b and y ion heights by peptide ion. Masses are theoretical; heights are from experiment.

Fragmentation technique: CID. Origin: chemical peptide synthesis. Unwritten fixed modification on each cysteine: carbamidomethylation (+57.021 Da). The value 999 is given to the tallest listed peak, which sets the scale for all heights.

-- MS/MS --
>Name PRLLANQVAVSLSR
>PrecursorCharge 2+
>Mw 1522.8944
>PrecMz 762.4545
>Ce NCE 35
(254.161 250) (b2),
(262.151 67) (y2),
(366.224 33) (y7(2+)),
(367.245 83) (b3),
(375.235 83) (y3),
(397.238 117) (b7(2+)),
(446.772 100) (b8(2+)),
(462.267 433) (y4),
(480.329 133) (b4),
(482.290 133) (b9(2+)),
(522.793 17) (y10(2+)),
(531.825 50) (b10(2+)),
(551.366 133) (b5),
(561.336 250) (y5),
(575.341 100) (b11(2+)),
(579.336 50) (y11(2+)),
(631.883 117) (b12(2+)),
(632.373 533) (y6),
(635.878 17) (y12(2+)),
(665.409 200) (b6),
(675.399 50) (b13(2+)),
(713.928 150) (y13(2+)),
(731.441 599) (y7),
(793.468 250) (b7),
(859.500 366) (y8),
(892.536 333) (b8),
(963.573 450) (b9),
(973.543 599) (y9),
(1044.580 782) (y10),
(1062.642 633) (b10),
(1149.674 166) (b11),
(1157.664 533) (y11),
(1262.758 150) (b12),
(1270.748 999) (y12),
(1349.790 300) (b13)

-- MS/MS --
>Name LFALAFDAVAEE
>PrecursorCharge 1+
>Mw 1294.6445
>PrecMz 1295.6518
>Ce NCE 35
(445.281 20) (b4),
(447.209 20) (y4),
(516.318 30) (b5),
(518.246 30) (y5),
(633.273 30) (y6),
(663.386 40) (b6),
(778.413 100) (b7),
(780.341 40) (y7),
(849.451 240) (b8),
(851.378 40) (y8),
(948.519 999) (b9),
(964.462 90) (y9),
(1019.556 569) (b10),
(1035.499 320) (y10),
(1148.599 999) (b11)

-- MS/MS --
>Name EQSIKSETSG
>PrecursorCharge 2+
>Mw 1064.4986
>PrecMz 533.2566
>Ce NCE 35
(163.071 160) (y2),
(258.108 100) (b2),
(264.119 160) (y3),
(345.140 20) (b3),
(393.162 20) (y4),
(404.706 40) (y8(2+)),
(452.225 80) (b8(2+)),
(458.225 80) (b4),
(468.735 519) (y9(2+)),
(480.194 220) (y5),
(495.741 100) (b9(2+)),
(608.289 999) (y6),
(721.373 100) (y7),
(802.394 40) (b7),
(808.405 500) (y8),
(903.442 80) (b8)

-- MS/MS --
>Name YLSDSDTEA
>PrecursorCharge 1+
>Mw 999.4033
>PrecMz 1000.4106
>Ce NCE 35
(479.214 80) (b4),
(522.204 30) (y5),
(566.246 30) (b5),
(637.231 30) (y6),
(681.273 210) (b6),
(724.263 160) (y7),
(782.320 280) (b7),
(837.347 20) (y8),
(911.363 999) (b8)